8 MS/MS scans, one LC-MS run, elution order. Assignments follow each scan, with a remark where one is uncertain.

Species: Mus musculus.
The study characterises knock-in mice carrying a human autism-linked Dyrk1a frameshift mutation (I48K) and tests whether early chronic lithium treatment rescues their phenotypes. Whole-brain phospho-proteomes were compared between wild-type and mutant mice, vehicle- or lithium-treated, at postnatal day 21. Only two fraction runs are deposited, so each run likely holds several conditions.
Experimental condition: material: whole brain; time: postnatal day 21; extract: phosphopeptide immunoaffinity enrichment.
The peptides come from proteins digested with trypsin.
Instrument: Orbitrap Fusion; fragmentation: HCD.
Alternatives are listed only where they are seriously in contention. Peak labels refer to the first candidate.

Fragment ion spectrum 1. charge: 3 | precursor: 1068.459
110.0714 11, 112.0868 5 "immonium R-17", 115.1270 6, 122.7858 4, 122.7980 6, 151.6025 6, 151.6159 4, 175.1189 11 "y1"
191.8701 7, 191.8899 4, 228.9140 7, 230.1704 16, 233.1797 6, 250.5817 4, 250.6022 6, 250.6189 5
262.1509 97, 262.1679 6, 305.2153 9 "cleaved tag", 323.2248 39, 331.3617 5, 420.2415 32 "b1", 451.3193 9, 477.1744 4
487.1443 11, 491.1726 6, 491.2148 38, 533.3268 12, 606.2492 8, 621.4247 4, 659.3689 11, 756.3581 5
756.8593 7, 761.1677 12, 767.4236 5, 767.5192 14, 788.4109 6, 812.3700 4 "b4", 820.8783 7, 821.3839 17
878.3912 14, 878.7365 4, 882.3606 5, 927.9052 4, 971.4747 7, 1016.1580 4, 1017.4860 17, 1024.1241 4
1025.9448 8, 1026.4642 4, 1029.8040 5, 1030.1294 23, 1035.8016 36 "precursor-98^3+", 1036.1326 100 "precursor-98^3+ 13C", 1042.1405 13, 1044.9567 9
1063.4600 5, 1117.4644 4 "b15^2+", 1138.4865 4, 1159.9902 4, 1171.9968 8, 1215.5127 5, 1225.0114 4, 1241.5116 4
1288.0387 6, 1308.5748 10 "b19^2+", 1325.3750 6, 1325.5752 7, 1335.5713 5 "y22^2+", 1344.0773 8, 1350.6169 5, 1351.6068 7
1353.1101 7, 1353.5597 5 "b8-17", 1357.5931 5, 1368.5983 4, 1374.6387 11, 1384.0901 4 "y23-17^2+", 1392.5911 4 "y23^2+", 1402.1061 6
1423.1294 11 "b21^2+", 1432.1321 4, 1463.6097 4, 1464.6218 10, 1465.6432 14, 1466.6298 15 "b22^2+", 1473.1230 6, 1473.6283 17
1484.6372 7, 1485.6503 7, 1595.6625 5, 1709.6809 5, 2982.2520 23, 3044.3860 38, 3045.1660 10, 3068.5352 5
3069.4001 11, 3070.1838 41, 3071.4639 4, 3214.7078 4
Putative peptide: (+304.21)-DNYDTIY(+79.97)TGC(+57.02)DM(+15.99)DRLTPSPNDSPR (0.45); (+304.21)-DNY(+79.97)DTIYTGC(+57.02)DM(+15.99)DRLTPSPNDSPR (0.35); (+304.21)-DNYDT(+79.97)IYTGC(+57.02)DM(+15.99)DRLTPSPNDSPR (0.05); something else (0.15)

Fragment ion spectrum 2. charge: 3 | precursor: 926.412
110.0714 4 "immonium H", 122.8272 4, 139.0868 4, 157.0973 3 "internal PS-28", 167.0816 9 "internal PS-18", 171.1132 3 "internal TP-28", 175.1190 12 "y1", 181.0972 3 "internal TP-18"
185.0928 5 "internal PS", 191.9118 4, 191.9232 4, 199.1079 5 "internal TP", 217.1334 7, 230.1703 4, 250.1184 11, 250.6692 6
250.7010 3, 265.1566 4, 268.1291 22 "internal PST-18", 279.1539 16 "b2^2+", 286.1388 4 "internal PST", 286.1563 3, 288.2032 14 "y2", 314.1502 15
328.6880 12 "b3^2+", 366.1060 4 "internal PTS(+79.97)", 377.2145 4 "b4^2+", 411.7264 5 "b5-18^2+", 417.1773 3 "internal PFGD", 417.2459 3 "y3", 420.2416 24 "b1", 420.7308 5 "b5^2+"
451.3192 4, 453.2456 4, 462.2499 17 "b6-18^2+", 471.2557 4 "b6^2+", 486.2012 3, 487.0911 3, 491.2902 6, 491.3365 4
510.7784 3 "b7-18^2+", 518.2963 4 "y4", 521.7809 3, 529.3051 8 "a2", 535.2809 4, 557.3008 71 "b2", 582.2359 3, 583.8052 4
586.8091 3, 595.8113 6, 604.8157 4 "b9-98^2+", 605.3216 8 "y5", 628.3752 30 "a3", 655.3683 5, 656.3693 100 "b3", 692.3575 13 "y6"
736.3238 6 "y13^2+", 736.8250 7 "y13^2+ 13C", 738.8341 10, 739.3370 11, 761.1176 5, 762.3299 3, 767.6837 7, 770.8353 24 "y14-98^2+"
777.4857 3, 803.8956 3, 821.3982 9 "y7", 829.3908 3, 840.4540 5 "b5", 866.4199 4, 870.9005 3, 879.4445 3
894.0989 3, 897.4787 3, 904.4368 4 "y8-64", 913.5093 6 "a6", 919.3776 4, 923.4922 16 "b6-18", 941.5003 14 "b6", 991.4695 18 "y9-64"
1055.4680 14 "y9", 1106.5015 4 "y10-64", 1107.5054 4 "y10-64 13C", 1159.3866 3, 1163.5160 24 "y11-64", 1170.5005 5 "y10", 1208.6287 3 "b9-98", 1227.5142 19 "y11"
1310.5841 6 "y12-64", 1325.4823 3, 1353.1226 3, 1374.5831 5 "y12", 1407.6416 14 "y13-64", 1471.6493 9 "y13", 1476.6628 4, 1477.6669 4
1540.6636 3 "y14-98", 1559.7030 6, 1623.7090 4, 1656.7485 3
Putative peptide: (+304.21)-DHVPSTPTS(+79.97)PFGDSM(+15.99)ESSTELR (0.95)
Molecular formula: C107[13C]7H179N28[15N]2O46PS

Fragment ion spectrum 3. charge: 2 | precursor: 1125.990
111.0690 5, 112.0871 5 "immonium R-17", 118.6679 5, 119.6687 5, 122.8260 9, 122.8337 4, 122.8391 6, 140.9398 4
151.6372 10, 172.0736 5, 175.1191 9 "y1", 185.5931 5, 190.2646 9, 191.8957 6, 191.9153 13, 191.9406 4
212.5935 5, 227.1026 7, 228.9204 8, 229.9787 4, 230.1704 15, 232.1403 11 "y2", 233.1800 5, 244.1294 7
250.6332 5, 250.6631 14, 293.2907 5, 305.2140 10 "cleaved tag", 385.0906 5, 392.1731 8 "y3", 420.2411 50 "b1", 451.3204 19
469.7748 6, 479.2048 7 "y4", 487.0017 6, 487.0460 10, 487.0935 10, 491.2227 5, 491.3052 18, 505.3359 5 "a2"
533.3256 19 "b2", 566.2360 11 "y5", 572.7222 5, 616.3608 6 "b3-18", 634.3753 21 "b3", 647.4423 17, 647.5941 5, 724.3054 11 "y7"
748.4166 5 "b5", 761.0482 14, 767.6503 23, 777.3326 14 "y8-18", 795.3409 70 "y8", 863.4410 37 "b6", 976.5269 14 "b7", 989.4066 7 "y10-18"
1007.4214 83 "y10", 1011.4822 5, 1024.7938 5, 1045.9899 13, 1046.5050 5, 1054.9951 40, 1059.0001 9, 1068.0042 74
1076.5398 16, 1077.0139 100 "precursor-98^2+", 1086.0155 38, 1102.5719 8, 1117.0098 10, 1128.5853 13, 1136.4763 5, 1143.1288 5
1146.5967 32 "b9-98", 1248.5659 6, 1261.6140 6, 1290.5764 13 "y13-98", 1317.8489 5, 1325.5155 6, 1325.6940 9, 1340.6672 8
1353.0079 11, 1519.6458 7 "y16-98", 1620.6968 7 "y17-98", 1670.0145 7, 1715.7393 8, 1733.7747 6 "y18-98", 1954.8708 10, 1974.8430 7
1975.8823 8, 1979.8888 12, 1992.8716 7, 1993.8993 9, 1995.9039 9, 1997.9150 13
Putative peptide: (+304.21)-DLTGGDLTS(+79.97)PDASASSC(+57.02)GR (0.85); something else (0.15)
Molecular formula: C80[13C]7H145N24[15N]2O39PS

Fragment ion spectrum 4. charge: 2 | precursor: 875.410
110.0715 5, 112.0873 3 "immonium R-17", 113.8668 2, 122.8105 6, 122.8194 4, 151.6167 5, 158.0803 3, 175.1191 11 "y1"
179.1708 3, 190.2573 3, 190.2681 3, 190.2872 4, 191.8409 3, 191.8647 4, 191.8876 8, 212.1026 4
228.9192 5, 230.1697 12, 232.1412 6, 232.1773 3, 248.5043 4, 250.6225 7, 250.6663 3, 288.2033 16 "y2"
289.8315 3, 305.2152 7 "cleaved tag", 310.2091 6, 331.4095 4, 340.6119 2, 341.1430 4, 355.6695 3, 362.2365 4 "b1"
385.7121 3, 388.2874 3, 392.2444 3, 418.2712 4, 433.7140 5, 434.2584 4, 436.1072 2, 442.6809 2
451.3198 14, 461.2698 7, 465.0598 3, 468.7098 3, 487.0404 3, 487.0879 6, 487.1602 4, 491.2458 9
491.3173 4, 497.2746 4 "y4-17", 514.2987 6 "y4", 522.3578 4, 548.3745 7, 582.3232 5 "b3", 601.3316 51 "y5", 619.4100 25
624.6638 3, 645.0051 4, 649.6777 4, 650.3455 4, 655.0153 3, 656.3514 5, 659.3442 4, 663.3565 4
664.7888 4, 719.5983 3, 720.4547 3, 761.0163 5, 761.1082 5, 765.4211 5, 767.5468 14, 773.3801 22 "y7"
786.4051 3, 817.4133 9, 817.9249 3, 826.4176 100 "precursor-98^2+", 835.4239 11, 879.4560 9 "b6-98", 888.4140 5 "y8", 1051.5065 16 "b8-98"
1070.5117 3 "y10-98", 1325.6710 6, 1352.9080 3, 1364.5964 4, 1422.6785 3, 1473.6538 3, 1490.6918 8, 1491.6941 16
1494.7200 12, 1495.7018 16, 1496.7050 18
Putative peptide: (+304.21)-GGYLS(+79.97)DGDSPELR (0.99)
Molecular formula: C65[13C]7H114N17[15N]2O29P

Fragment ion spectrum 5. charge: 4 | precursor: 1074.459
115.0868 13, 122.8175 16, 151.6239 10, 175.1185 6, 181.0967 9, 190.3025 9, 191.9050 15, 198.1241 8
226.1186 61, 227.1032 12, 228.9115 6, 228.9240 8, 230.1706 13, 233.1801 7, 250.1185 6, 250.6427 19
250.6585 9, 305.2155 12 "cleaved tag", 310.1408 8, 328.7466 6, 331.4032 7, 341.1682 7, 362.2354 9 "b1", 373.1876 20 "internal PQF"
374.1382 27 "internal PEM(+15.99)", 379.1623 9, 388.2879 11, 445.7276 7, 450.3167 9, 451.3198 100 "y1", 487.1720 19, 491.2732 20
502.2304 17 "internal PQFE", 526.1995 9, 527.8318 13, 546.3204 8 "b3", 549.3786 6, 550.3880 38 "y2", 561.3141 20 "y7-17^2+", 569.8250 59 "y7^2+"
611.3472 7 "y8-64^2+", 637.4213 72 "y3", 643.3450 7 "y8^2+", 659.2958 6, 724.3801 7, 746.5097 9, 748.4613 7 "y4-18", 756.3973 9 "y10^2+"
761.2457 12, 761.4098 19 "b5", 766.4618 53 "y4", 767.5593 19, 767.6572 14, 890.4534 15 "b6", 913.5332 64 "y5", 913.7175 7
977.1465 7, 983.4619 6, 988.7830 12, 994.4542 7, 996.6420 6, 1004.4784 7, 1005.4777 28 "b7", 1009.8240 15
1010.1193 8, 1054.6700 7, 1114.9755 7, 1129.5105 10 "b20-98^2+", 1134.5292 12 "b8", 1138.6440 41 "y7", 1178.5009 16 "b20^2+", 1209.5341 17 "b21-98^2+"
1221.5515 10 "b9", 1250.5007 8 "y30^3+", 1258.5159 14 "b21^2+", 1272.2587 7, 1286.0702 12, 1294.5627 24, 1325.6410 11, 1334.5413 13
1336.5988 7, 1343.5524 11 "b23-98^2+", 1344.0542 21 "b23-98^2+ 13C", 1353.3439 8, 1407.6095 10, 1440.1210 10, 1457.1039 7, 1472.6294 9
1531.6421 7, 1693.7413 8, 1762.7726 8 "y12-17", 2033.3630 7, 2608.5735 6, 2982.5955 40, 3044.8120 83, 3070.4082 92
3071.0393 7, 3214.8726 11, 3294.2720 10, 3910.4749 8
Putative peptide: (+304.21)-GPSSQEDESGGLEDS(+79.97)PDRGAC(+57.02)ST(+79.97)PEM(+15.99)PQFESVK(+304.21) (0.55); (+304.21)-GPSSQEDES(+79.97)GGLEDSPDRGAC(+57.02)ST(+79.97)PEM(+15.99)PQFESVK(+304.21) (0.25); (+304.21)-GPSSQEDESGGLEDS(+79.97)PDRGAC(+57.02)S(+79.97)TPEM(+15.99)PQFESVK(+304.21) (0.15); (+304.21)-GPSSQEDES(+79.97)GGLEDSPDRGAC(+57.02)S(+79.97)TPEM(+15.99)PQFESVK(+304.21) (0.05)

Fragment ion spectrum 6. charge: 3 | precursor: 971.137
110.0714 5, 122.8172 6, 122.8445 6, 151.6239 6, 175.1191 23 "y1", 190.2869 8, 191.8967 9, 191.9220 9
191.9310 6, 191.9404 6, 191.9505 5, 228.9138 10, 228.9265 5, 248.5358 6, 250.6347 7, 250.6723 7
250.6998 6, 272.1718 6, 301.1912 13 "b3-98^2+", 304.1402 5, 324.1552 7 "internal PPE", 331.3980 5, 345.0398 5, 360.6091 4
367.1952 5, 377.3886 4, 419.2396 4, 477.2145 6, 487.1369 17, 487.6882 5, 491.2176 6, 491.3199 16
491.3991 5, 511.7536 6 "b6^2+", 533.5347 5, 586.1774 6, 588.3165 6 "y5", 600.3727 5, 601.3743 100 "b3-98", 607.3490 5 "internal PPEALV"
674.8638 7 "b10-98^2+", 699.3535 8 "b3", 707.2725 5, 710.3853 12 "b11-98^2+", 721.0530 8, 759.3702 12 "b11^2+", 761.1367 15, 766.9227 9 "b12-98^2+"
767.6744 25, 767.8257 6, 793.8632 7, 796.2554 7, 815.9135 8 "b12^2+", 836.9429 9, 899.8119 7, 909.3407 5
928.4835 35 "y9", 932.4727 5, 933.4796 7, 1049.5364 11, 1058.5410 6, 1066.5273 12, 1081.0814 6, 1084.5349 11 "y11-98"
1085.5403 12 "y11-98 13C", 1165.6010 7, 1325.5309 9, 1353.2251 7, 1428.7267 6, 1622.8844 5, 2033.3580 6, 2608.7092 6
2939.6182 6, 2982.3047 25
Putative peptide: (+304.21)-RGT(+79.97)PPETPPEALVSS(+79.97)PGSVVQADR (0.80); (+304.21)-RGT(+79.97)PPETPPEALVS(+79.97)SPGSVVQADR (0.10)

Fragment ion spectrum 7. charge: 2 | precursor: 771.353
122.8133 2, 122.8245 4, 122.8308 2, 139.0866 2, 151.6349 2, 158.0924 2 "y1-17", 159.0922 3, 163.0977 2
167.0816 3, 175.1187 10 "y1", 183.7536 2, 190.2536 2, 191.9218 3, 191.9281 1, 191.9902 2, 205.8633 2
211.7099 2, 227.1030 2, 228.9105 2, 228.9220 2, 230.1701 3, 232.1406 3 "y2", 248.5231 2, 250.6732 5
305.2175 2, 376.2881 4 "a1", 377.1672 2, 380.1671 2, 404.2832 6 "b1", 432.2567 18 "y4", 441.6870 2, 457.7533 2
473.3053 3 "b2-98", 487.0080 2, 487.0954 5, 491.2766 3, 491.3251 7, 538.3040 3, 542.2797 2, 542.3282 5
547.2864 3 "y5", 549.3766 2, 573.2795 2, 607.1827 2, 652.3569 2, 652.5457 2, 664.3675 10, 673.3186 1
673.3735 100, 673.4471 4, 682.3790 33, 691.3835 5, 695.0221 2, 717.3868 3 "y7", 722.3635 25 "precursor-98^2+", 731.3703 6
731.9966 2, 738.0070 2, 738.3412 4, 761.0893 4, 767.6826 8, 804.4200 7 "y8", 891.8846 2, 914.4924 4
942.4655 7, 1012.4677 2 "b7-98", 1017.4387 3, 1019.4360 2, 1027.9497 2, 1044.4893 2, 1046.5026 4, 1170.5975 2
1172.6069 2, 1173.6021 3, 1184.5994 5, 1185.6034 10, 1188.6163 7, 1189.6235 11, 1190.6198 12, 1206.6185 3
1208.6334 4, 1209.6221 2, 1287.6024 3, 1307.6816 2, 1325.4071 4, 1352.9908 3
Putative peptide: (+304.21)-VS(+79.97)S(+79.97)SGLDSLGR (0.95)
Molecular formula: C51[13C]7H103N15[15N]2O27P2

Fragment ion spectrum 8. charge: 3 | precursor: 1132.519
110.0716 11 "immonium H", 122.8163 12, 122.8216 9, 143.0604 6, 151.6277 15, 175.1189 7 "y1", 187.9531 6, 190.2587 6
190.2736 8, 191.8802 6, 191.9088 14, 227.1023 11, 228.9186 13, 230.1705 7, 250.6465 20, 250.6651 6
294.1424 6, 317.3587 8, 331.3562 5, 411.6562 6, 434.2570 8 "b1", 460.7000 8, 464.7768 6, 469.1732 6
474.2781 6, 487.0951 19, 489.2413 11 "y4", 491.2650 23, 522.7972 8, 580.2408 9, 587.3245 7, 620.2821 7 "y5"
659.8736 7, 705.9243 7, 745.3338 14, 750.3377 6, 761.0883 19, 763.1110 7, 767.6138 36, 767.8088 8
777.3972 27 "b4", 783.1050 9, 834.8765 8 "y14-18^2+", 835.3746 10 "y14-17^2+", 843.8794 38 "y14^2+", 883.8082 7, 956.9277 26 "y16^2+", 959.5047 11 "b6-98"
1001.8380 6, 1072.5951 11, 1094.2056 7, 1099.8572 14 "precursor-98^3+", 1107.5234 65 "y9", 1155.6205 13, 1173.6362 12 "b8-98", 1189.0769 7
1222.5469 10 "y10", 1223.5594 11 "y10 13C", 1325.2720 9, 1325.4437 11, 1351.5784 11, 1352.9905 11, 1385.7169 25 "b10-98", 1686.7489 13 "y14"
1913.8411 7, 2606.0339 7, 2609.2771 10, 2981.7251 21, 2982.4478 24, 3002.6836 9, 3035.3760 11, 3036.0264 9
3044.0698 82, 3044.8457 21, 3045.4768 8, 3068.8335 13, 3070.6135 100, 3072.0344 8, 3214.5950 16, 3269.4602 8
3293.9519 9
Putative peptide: (+304.21)-ELDDIS(+79.97)LTPDPEPTHEDPNYLMANER (0.85); (+304.21)-ELDDISLT(+79.97)PDPEPTHEDPNYLMANER (0.15)
Molecular formula: C136[13C]7H221N34[15N]2O55PS